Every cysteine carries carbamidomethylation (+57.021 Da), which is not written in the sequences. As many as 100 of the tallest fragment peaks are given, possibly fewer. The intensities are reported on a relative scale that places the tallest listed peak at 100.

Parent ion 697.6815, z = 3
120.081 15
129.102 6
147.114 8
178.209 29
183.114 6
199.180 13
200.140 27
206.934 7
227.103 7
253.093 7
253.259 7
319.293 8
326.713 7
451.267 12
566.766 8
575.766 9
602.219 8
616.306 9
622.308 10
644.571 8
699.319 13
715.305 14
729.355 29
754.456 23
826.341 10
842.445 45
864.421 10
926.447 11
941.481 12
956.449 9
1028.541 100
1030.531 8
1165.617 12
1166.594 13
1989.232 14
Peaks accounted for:
451.267,y3+
729.355,y5+
842.445,y6+
1028.541,y8+
1165.617,y9+
926.447,b8+
575.766,b10++
566.766,b10-H2O++
616.306,b11-H2O++
200.140,a2+
253.093,int(HD)
120.081,imm. F
Candidates, best first: {"NLHDGELFHSVLYDYIR": 0.90}
Modifications: none | Molecular formula: C96H139N25O28 | Mass error: +0.3 ppm | Intensity explained: 53% | Source protein: Protein penguin (LOC113492123, A0A7E5VAD4) | Residues: 324-340 | Taxon: Trichoplusia ni | Observed mass: 2090.023 Da

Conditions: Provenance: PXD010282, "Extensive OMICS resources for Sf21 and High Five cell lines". Organisms in this study: Spodoptera frugiperda and Trichoplusia ni. Protease used: trypsin. Processing: isotope clusters collapsed and converted to charge 1; other peaks left as measured.